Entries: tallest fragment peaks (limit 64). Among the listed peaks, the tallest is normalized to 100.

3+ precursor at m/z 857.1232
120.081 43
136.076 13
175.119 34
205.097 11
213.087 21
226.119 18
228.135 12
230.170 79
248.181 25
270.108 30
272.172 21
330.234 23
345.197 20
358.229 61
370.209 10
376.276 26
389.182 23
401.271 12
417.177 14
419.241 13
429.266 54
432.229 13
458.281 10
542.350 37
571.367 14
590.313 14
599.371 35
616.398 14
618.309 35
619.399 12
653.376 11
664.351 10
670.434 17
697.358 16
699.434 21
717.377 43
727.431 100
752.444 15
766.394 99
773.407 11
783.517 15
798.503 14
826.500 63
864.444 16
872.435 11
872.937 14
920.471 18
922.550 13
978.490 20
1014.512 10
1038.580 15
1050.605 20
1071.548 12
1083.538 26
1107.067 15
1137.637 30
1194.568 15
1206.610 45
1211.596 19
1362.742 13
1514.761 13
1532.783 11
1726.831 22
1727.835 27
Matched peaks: y1 +R = 175.119, y2 +P = 272.172, y3 +F = 419.241, y5^2+ +NR = 345.197, y10^2+ = 664.351, y12^2+ +GF = 766.394, y14^2+ +PD = 872.435, y17^2+ +GQV = 1014.512, b1 +(tmt)-Q = 358.229, b2 +A = 429.266, b3 +L = 542.350, b4 +G = 599.371, b5 +Q = 727.431, b6 +V = 826.500, b8 +PD = 1038.580, y6-17 = 773.407, y7-17 = 920.471, y8-17 = 1083.538, y9-17 = 1211.596, y12-17 = 1514.761, y14-17 = 1726.831, a1 = 330.234, a2 = 401.271, a5 = 699.434, a6 = 798.503, GF internal = 205.097, PD internal = 213.087, QV internal = 228.135, PDG internal = 270.108, ALGQ internal = 370.209, PDGF internal = 417.177, immonium F = 120.081, immonium Y = 136.076, whole tag = 230.170, y14^2+ M+1 = 872.937, y14-17 M+1 = 1727.835
Top hit: (tmt)-QALGQVPDGFVQYFTNRFPR
Confidence in the match: almost certain
Precursor mass error: +1.5 ppm | Cleavages seen: 12 of 19 | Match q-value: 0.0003 | Organism: Homo sapiens | Measured neutral mass: 2568.348 Da | Order not fixed by the main ion series: P7-D8, G9-F10, V11-T15, N16-R17

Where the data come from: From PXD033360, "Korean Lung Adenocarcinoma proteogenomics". This sample is of Homo sapiens origin. Experimental condition: material: lung tissue; clinical group: never-smoker lung adenocarcinoma without EGFR or ALK alteration; extract: tryptic peptides, high-pH reversed-phase fraction, global proteome; fraction: 19. Peptides were generated by digestion with trypsin. Fragmentation was carried out by HCD, with Q Exactive as the instrument.